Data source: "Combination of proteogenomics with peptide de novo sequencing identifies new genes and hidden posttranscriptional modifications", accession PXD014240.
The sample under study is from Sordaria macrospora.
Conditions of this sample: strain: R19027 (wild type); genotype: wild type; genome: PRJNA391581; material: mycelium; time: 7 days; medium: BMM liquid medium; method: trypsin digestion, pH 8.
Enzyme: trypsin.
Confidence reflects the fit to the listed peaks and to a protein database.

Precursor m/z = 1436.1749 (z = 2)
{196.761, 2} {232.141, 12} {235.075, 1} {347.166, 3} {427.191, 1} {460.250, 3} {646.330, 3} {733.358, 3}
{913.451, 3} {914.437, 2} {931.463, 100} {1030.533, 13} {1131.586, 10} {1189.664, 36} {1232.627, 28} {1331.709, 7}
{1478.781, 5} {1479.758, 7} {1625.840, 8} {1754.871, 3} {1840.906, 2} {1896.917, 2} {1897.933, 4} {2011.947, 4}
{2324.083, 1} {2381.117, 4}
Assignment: SM[+15.9949]ANAGPNTNGSQFFVTTVPTSWLDGR
Probability correct: 0.99
Modifications: oxidation on M2
Formula: C124H187N35O42S
Theoretical neutral mass: 2870.3294 Da
Backbone bonds with an ion: 17 of 26
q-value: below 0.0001
Taxon: Sordaria macrospora
Measured neutral mass: 2870.335 Da
Specificity: one end was not made by the enzyme
Order not fixed by the main ion series: S1-M2, A3-A5, G6-T9, S12-Q13, P20-T21, G26-R27
Labelled peaks:
  232.141 y2+
  235.075 b2+
  347.166 y3+
  427.191 b5-CH4SO+
  460.250 y4+
  646.330 y5+
  733.358 y6+
  913.451 y8-H2O+
  914.437 y8-NH3+
  931.463 y8+
  1030.533 y9+
  1131.586 y10+
  1232.627 y11+
  1331.709 y12+
  1478.781 y13+
  1625.840 y14+
  1840.906 y16+
  1897.933 y17+
  2011.947 y18+
  2381.117 y22+